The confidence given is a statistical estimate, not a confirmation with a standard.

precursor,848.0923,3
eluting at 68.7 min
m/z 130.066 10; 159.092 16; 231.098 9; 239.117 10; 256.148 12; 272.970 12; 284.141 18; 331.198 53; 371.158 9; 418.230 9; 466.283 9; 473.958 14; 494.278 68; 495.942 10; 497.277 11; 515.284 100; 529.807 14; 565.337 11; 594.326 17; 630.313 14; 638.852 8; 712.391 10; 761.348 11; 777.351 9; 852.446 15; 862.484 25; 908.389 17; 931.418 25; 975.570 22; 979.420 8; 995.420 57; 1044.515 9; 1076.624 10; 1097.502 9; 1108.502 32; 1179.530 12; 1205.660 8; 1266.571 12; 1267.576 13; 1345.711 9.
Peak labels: 331.198: y3+ +PSK, 418.230: y4+ +S, 515.284: y5+ +P, 630.313: y6+ +D, 777.351: y7+ +M[Oxidation], 908.389: y8+ +M, 995.420: y9+ +S, 1108.502: y10+ +L, 1266.571: y12+ +SA, 284.141: b2+ +WP, 494.278: b4+ +PL, 862.484: b8+, 975.570: b9+ +L, 1076.624: b10+ +T, 1205.660: b11+ +E, 497.277: y5-H2O+, 931.418: y9-CH4SO+, 1345.711: b13-H2O+, 256.148: a2+, 466.283: a4+, 231.098: int. TE, 159.092: imm(W), 1267.576: y12+ isotope
Interpretation: WPPLPGTLLTEASALSMM[Oxidation]DPSPSK (prob. 50%); WPPLPGTLLTEASALSM[Oxidation]MDPSPSK (prob. 50%)
Protein: von Willebrand factor C and EGF domain-containing protein (VWCE, Q96DN2)
Taxon: Homo sapiens
Precursor neutral mass: 2541.255 Da

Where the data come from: Organism(s): Homo sapiens. The digesting enzyme was trypsin. Precursor fragmentation: HCD.